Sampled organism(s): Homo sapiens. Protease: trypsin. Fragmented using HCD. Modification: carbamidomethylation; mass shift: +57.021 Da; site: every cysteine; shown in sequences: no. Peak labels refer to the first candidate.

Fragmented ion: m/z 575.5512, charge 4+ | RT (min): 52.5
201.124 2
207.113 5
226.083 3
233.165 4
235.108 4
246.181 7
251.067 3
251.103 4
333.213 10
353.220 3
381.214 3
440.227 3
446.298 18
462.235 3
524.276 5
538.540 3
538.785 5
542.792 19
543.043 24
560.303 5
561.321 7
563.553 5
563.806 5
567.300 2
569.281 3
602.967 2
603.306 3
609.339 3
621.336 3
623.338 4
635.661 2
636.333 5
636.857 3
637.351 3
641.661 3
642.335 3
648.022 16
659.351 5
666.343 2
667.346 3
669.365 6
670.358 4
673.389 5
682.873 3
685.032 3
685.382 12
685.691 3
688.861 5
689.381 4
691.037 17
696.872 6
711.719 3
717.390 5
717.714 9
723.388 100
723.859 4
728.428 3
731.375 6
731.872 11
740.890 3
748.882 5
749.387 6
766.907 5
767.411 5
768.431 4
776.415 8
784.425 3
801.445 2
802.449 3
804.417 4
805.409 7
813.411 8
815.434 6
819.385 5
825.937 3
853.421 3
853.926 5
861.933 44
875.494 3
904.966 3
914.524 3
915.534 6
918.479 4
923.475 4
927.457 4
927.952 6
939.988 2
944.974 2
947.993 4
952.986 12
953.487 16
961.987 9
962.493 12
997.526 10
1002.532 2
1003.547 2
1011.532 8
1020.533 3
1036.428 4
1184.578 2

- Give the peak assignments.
  246.181 y2
333.213 y3
440.227 internal PEGR
446.298 y4
462.235 internal NLFS
542.792 y19^4
543.043 y19^4 isotope
561.321 y5
567.300 y10-NH3^2
648.022 y17^3
688.861 b12^2
689.381 y6
691.037 y18^3
723.388 y19^3
766.907 y13^2
767.411 y13^2 isotope
776.415 y7
815.434 y14^2
923.475 y8
927.457 b16^2
927.952 b16^2 isotope

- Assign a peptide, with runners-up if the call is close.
  #1 MPEGRVPPERNLFSQDISVK (0.99)